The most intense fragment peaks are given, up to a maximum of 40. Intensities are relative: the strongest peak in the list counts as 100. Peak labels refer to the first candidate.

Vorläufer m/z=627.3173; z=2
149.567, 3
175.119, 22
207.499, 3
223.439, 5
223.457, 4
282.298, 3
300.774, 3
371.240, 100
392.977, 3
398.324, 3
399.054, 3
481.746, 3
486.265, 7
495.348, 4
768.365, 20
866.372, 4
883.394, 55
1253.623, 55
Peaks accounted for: y1 at 175.119, y3 at 371.240, y4 at 486.265, b6 at 768.365, b7 at 883.394, b7-NH3 at 866.372, precursor at 1253.623
Likeliest peptide: RFSVYDDPVR, highly likely, 90%
PTMs: none
Mass error: +0.0 ppm
Matched intensity: 89%
Bonds covered: 3 of 9
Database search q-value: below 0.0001
Species: Nitrososphaera viennensis
Neutral mass: 1252.620 Da
Order not fixed by the main ion series: R1-D6, P8-V9

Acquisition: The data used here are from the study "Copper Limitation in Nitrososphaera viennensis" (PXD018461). Source species: Nitrososphaera viennensis EN76. Experimental condition: strain: EN76; material: cells; treatment: copper limitation (TETA chelator); time: 13 days; extract: TRIzol protein extract. The proteins underwent trypsin digestion. Tandem mass spectra were obtained on Q Exactive Plus. Peaks come from MaxQuant's processed lists, in which most multiply charged fragments are given as 1+.